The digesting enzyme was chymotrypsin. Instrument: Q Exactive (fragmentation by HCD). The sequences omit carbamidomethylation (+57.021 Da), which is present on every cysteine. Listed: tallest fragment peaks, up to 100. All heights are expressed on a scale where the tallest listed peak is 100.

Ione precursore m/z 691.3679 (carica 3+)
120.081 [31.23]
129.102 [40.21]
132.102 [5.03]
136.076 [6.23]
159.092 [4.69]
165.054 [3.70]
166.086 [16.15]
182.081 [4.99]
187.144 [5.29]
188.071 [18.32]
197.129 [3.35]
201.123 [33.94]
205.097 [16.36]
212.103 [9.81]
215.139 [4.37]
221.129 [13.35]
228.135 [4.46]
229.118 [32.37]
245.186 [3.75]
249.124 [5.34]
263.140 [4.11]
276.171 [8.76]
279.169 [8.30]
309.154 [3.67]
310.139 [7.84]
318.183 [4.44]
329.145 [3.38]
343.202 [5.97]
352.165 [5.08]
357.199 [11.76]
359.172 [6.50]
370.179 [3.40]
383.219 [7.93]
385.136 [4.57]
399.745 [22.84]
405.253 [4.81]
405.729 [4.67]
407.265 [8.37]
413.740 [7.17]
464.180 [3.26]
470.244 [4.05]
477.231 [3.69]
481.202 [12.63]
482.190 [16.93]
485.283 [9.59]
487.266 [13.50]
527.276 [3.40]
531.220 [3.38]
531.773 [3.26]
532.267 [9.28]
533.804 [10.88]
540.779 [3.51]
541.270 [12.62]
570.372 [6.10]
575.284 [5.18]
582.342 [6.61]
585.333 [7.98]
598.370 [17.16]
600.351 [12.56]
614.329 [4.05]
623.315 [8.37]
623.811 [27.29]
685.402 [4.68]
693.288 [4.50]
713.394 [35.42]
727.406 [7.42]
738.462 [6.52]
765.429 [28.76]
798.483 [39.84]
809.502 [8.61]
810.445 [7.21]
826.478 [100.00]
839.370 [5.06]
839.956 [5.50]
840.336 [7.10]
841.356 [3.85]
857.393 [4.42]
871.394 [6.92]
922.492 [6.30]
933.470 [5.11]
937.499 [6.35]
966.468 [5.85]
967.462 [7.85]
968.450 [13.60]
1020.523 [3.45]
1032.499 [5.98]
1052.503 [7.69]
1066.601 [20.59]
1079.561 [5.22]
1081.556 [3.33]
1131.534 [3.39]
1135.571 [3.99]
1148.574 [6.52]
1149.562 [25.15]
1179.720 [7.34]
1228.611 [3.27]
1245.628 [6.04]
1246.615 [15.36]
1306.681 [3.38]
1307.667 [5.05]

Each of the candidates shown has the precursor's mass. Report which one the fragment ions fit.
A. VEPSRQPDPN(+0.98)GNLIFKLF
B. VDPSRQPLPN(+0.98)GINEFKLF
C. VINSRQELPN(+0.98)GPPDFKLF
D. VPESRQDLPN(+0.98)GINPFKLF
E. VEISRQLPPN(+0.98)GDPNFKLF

Candidate E.

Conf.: very likely
Fragment assignments: 120.081 [imm F], 166.086 [y1], 201.123 [a2], 212.103 [int. PN], 229.118 [b2], 276.171 [int. FK], 279.169 [y2], 310.139 [int. PPN(+0.98)], 357.199 [b6^2], 359.172 [int. PNF], 383.219 [y6^2], 385.136 [int. PN(+0.98)GD], 407.265 [y3], 413.740 [b7^2], 482.190 [int. PPN(+0.98)GD], 485.283 [int. ISRQ], 487.266 [int. PNFK], 575.284 [y10^2], 585.333 [b5], 600.351 [int. PNFKL], 623.811 [y11^2], 685.402 [a6], 713.394 [b6], 765.429 [y6], 798.483 [a7], 826.478 [b7], 922.492 [y16^2], 1052.503 [y9], 1131.534 [y10-H2O], 1149.562 [y10], 1228.611 [y11-H2O], 1246.615 [y11], 1307.667 [b12]